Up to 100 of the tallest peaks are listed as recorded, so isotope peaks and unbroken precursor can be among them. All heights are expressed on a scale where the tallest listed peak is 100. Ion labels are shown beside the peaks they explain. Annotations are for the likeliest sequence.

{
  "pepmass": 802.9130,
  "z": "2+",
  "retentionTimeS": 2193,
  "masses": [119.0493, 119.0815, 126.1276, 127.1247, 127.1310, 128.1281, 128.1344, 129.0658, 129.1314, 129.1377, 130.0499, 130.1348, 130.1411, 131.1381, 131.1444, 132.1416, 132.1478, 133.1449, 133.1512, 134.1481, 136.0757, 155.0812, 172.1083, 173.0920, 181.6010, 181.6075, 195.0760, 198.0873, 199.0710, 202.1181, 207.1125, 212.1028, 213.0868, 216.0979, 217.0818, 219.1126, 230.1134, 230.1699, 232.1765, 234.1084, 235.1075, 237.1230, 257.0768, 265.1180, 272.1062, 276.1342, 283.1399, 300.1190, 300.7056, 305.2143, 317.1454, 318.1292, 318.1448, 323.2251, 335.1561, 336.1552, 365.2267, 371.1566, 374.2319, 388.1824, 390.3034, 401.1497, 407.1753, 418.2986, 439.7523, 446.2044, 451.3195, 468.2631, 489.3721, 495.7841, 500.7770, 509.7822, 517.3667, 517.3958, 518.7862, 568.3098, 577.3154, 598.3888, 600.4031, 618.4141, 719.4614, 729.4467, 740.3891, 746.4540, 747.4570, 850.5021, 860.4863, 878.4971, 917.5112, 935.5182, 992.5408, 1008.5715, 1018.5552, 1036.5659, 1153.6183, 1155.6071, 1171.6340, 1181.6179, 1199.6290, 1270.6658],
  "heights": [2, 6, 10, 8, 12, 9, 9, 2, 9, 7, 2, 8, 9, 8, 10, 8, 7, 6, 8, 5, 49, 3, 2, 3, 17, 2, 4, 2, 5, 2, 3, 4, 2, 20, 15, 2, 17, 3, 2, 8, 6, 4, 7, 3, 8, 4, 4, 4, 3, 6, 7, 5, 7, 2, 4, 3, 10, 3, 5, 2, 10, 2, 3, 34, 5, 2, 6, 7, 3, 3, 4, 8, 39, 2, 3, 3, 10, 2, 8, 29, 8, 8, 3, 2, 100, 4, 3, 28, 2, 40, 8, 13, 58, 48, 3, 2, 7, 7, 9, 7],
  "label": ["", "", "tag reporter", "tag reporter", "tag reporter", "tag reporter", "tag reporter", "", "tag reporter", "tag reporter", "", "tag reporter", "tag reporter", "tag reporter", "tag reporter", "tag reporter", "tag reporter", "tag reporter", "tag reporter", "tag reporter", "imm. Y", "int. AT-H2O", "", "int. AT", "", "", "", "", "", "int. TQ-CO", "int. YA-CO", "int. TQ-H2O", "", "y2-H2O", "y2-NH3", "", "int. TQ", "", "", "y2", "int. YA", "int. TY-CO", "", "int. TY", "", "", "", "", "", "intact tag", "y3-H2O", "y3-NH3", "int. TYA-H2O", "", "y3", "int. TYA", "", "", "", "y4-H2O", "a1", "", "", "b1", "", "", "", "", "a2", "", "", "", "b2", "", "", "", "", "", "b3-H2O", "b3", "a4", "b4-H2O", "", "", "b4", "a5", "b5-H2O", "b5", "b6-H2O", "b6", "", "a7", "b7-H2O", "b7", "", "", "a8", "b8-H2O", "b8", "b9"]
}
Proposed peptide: (+304.21)-LVTEMGTYATQS
Chance of being right: 0.99
Molecular formula: C63[13C]7H114N14[15N]2O24S; Theoretical neutral mass: 1603.8088 Da; Error: +1.6 ppm; Explained intensity: 81%; Backbone bonds with an ion: 10 of 11; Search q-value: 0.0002; Protein: Coatomer subunit beta (Copb1, Q9JIF7); Species: Mus musculus; Residues whose order the peaks leave open: Q11-S12

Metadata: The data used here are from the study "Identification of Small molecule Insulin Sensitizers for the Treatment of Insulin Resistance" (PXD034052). The material is from Mus musculus. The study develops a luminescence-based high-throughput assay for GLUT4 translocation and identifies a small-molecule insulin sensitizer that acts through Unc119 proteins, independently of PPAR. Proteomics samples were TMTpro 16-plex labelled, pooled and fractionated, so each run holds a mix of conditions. Protease used: trypsin. The measurements used Orbitrap Eclipse as the mass spectrometer and HCD for fragmentation.